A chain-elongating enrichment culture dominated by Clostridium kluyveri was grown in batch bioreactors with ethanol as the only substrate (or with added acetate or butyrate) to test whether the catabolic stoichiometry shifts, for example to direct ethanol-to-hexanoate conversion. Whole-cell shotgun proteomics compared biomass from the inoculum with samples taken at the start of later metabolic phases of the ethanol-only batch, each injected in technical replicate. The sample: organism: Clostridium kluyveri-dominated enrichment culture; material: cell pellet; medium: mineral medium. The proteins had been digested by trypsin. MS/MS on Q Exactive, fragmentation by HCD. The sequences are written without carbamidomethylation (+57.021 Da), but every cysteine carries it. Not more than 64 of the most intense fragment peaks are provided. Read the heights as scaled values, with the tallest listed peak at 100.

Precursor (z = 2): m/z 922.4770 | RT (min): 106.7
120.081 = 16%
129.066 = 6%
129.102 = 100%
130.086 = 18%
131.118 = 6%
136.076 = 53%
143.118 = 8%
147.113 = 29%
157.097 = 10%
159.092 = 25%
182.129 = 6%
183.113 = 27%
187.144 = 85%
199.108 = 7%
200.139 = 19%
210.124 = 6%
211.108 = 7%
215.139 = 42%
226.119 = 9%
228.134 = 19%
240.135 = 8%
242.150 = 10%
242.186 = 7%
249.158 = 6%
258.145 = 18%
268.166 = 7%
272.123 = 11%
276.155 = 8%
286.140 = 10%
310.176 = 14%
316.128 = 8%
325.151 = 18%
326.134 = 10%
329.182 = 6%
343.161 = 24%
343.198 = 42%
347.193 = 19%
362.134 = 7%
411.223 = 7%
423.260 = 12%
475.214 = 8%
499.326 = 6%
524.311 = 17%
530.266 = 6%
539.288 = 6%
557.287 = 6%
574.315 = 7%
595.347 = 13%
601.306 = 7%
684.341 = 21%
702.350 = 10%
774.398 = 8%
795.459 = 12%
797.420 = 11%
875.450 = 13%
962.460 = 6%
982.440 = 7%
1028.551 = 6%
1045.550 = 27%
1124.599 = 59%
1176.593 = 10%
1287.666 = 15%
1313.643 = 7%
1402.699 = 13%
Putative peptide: TLQVDYPTMSLATIYK (secure, 99%)
Elemental formula: C84H134N18O26S
Intensity explained: 61%
Cleavages seen: 11 of 15
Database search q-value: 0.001
Neutral mass: 1842.939 Da
Order not shown by the fragments: T1-L2, P7-M9, S10-L11
Fragment assignments: 129.102: y1-H2O, 130.086: y1-NH3, 136.076: immonium Y, 147.113: y1, 187.144: a2, 199.108: internal PT, 200.139: internal QV-CO, 215.139: b2, 228.134: internal QV, 242.150: internal LQ, 310.176: y2, 343.161: internal QVD, 343.198: b3, 423.260: y3, 524.311: y4, 530.266: internal PTMSL, 539.288: b5-H2O, 557.287: b5, 595.347: y5, 601.306: internal PTMSLA, 702.350: b6-H2O, 795.459: y7, 1124.599: y10, 1287.666: y11, 1402.699: y12